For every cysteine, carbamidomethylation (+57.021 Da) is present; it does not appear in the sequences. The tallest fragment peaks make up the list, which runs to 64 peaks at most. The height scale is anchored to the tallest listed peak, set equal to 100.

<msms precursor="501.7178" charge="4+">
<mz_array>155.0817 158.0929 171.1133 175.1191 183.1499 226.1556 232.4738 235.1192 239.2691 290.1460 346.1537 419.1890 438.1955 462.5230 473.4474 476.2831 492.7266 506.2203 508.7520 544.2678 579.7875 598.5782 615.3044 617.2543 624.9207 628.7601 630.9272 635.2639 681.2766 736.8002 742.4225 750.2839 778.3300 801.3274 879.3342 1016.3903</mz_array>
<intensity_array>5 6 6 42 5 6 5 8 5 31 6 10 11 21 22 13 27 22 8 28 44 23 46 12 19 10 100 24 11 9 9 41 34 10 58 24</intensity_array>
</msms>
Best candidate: LPCRYNSPHEDESEDR [almost certain, 99%]
Molecular formula: C81H122N26O32S | Precursor error: -0.9 ppm | Matched intensity: 61% | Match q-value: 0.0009 | Protein match: T-lymphocyte activation antigen CD80 (Cd80, Q00609) | Location: 52-67
Fragment matches:
158.0929  y1-NH3
175.1191  y1
183.1499  a2
235.1192  int. PH
290.1460  y2
419.1890  y3
473.4474  y15(4+)
506.2203  y4
598.5782  y14(3+)
617.2543  y5-H2O
630.9272  y15(3+)
635.2639  y5
750.2839  y6
778.3300  int. PCRYNS
879.3342  y7
1016.3903  y8

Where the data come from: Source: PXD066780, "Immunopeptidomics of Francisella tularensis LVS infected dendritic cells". The study identifies MHC class II peptides from Francisella tularensis presented by mouse bone marrow-derived dendritic cells infected with the LVS strain or its dsbA deletion mutant, with lipopolysaccharide-stimulated uninfected cells as controls. It also compares the proteomes of in vitro cultured LVS and LVS dsbA mutant bacteria by label-free quantitation. The workflow contained no protease digestion step. The experiment used Q Exactive as its mass spectrometer.